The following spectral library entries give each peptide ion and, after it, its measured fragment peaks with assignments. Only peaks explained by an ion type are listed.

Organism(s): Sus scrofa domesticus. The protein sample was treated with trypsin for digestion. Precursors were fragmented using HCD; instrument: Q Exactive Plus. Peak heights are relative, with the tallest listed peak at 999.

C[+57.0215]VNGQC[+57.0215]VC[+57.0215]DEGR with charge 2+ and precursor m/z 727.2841
[133.043, 278] (a1+)
[232.111, 999] (a2+)
[232.140, 113] (y2+)
[260.106, 392] (b2+)
[361.183, 255] (y3+)
[476.210, 104] (y4+)
[636.239, 357] (y5+)
[735.308, 236] (y6+)
[895.338, 473] (y7+)
[1023.398, 158] (y8+)
[1080.412, 348] (y9+)
[1177.424, 215] (y10-NH3+)
[1194.462, 759] (y10+)
Reliability: very strong, 99%